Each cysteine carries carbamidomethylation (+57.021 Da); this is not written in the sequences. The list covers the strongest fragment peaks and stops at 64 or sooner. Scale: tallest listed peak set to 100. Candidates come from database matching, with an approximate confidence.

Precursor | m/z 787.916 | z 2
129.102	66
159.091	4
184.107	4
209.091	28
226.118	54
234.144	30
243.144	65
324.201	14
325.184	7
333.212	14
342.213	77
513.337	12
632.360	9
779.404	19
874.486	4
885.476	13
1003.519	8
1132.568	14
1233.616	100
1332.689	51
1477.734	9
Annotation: 129.102 (y(1)-H2O); 226.118 (b(2)-NH3); 234.144 (y(2)); 243.144 (b(2)); 324.201 (b(3)-H2O); 325.184 (b(3)-NH3); 333.212 (y(3)); 342.213 (b(3)); 632.360 (y(6)); 779.404 (prec-NH3^2); 874.486 (y(8)); 1003.519 (y(9)); 1132.568 (y(10)); 1233.616 (y(11)); 1332.689 (y(12))
Top candidate: NKVTEEEIAEVVSK [confident]
Intensity explained: 89%; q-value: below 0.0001; Neutral mass: 1573.817 Da

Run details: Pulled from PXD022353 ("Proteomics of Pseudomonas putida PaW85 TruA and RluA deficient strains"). The sample was sourced from Pseudomonas putida KT2440. Sample conditions: strain: PaW85 (KT2440 isogenic); material: whole cells; genotype: wild type; medium: M9 glucose + casamino acids; time: mid-log phase. Proteins were cut into peptides with trypsin. Run on LTQ Orbitrap XL.